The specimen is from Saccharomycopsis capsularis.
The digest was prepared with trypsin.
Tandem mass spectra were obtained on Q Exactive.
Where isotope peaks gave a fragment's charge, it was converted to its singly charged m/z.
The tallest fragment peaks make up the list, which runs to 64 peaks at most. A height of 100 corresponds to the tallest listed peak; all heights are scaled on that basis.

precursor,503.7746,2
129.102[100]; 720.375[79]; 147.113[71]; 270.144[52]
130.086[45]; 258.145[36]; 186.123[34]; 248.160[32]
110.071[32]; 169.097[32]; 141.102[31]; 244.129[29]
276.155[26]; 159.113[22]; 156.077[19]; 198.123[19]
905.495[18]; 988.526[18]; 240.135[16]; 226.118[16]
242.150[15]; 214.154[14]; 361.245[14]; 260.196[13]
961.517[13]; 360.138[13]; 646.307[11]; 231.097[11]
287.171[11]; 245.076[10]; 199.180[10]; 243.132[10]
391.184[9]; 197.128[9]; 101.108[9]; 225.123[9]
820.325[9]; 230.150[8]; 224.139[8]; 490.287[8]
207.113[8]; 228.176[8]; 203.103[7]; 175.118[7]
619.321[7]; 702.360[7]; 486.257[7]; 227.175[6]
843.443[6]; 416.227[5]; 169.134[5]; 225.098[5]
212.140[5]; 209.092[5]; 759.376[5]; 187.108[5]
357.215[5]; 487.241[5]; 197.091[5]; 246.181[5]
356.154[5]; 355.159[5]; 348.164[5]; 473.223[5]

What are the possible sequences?
TK[Carbamidomethyl]TEELTK
Confidence in the match: 90%
Could also be: -

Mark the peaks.
y1 147.113
y2 248.160
y3 361.245
y4 490.287
y5 619.321
y6 720.375
y7 905.495
b2 287.171
b5 646.307
y1-H2O 129.102
y1-NH3 130.086
y2-H2O 230.150
y6-H2O 702.360
b2-NH3 270.144
internal-TEE 360.138
internal-TEEL 473.223
Imm-K 101.108